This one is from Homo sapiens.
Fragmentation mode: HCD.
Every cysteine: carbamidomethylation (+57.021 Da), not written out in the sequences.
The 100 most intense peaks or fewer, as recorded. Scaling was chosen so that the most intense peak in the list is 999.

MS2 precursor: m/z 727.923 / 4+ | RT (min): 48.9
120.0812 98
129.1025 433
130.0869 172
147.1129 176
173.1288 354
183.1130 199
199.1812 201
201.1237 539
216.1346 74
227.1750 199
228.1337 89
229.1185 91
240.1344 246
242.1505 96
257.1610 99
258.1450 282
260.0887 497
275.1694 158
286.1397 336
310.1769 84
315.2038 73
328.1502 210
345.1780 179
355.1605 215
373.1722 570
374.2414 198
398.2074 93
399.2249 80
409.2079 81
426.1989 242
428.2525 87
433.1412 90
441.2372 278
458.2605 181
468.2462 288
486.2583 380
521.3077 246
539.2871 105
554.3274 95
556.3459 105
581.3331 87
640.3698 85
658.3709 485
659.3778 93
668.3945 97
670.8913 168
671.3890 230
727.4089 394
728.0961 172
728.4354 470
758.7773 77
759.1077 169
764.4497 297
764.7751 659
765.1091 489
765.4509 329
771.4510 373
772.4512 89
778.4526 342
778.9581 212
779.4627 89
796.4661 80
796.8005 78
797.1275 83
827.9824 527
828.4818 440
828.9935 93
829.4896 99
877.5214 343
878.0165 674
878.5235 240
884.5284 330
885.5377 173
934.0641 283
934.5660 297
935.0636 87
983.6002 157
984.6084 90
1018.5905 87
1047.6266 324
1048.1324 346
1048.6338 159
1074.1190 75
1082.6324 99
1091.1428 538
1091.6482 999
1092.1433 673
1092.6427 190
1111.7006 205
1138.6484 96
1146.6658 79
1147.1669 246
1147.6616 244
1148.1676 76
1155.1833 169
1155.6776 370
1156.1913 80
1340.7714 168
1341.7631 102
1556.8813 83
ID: LSGDLLQSGGLLVVSKGGDKVLLHFVQK isolated at M+1 (prob. 90%)
Modified residues: none
Molecular formula: C132H223N35O38
Calculated monoisotopic mass: 2906.6593 Da
Species: Homo sapiens
Measured neutral mass: 2907.663 Da (M+1 peak)
Labelled peaks: 1091.6482 y21(2+) isotope, 878.0165 y16(2+) isotope, 1092.1433 y21(2+) 2nd isotope, 373.1722 b4, 201.1237 b2, 1091.1428 y21(2+), 827.9824 y15(2+), 260.0887 internal-SGD, 658.3709 y5, 828.4818 y15(2+) isotope, 129.1025 y1-H2O, 486.2583 b5, 771.4510 y6, 1155.6776 y22(2+) isotope, 173.1288 a2, 1048.1324 y20(2+) isotope, 877.5214 y16(2+), 778.4526 y14(2+), 286.1397 internal-GDL, 884.5284 y7, 1047.6266 y20(2+), 934.5660 y17(2+) isotope, 468.2462 b5-H2O, 934.0641 y17(2+), 258.1450 b3, 240.1344 b3-H2O, 1147.1669 y22-NH3(2+) isotope, 521.3077 y4, 1147.6616 y22-NH3(2+) 2nd isotope, 878.5235 y16(2+) 2nd isotope, 671.3890 y12(2+) isotope, 355.1605 b4-H2O, 778.9581 y14(2+) isotope, 1111.7006 y9, 199.1812 internal-LL-CO, 183.1130 b2-H2O, 227.1750 internal-LL, 374.2414 y3, 1092.6427 y21(2+) 3rd isotope, 458.2605 a5, 345.1780 a4, 147.1129 y1, 885.5377 y7 isotope, 130.0869 y1-NH3, 1155.1833 y22(2+), 1340.7714 y12, 670.8913 y12(2+), 1048.6338 y20(2+) 2nd isotope, 275.1694 y2, 983.6002 y8, 556.3459 y9(2+), 1341.7631 y12 isotope, 257.1610 y2-H2O, 1082.6324 y21-NH3(2+), 120.0812 immonium F, 242.1505 internal-LQ, 659.3778 y5 isotope, 229.1185 internal-DL, 984.6084 y8 isotope, 228.1337 internal-VQ, 772.4512 y6 isotope, 779.4627 y14(2+) 2nd isotope, 581.3331 b6-H2O, 935.0636 y17(2+) 2nd isotope, 796.4661 b24(3+), 399.2249 internal-GDLL, 1146.6658 y22-NH3(2+), 796.8005 b24(3+) isotope, 1148.1676 y22-NH3(2+) 3rd isotope, 216.1346 internal-SK, 315.2038 internal-VSK